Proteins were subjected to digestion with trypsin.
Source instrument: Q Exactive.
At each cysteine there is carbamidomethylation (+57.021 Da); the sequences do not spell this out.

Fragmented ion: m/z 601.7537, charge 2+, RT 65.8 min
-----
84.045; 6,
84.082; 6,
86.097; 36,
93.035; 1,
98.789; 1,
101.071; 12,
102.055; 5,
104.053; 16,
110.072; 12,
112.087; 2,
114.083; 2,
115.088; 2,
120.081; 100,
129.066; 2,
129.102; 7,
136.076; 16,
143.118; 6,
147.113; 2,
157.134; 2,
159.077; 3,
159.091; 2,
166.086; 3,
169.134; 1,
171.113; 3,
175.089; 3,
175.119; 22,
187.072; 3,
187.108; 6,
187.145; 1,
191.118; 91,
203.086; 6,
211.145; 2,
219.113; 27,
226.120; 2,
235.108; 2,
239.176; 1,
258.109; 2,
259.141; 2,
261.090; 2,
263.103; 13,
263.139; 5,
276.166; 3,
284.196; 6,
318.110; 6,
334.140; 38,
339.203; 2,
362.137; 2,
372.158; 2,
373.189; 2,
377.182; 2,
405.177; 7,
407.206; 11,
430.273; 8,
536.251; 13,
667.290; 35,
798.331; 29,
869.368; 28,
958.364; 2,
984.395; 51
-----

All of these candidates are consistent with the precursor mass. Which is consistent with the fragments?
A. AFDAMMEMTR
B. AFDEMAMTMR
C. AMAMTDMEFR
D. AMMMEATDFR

It's A: AFDAMMEMTR.

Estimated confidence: very strong, 99%
Interpreted peaks: y1 175.12 | y2 276.17 | y3 407.21 | y4 536.25 | y5 667.29 | y6 798.33 | y7 869.37 | y8 984.40 | b2 219.11 | b3 334.14 | b4 405.18 | y2-17 259.14 | a2 191.12 | a4 377.18 | int(DA-28) 159.08 | int(AM-28) 175.09 | int(DA) 187.07 | int(AM) 203.09 | int(FD-28) 235.11 | int(ME) 261.09 | int(FD) 263.10 | int(DAM) 318.11 | int(EMT) 362.14 | immonium E-18 84.05 | immonium E 102.06 | immonium M 104.05 | immonium R-17 112.09 | immonium F 120.08